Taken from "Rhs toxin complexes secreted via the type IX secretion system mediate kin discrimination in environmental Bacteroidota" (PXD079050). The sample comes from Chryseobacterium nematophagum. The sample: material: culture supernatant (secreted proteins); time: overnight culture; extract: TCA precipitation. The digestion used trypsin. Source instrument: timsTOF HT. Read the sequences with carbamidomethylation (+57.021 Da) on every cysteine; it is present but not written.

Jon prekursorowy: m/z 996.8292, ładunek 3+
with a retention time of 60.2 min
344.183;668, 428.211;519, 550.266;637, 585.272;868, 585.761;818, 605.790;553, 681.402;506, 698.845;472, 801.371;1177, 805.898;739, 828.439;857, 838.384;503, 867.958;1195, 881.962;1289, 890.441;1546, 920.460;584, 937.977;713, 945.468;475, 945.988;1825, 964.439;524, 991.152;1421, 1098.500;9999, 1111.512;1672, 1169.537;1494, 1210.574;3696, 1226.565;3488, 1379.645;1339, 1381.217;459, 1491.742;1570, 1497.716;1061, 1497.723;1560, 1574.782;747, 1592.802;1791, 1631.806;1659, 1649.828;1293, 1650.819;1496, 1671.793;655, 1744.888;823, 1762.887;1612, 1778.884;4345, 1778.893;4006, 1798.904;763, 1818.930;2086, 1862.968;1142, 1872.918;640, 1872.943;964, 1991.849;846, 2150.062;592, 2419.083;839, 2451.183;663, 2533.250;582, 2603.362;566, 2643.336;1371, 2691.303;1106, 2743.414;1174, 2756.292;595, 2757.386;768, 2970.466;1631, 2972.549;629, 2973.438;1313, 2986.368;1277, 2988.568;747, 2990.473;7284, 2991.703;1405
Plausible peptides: {"TEKDNGGVYFVPALTGLGAPYWDQYAR": "probable, 90%"}
Theoretical neutral mass: 2987.4454 Da; Precursor mass error: +6.8 ppm; Bond coverage: 12 of 26; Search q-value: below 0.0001; Precursor neutral mass: 2987.466 Da
Explained peaks:
- y9++, 585.27
- b11++, 605.79
- y12++, 698.85
- b8, 801.37
- y14++, 805.90
- y6, 838.38
- b17++, 881.96
- b19++, 945.99
- b9, 964.44
- prec-NH3+++, 991.15
- y8, 1098.50
- b10, 1111.51
- y9, 1169.54
- b11, 1210.57
- y10, 1226.57
- y12-NH3, 1379.65
- b14, 1491.74
- y13, 1497.72
- b15-H2O, 1574.78
- b15, 1592.80
- b16-H2O, 1631.81
- b16, 1649.83
- b16 isotope, 1650.82
- b17-H2O, 1744.89
- b17, 1762.89
- y16, 1778.88
- b19-H2O, 1872.94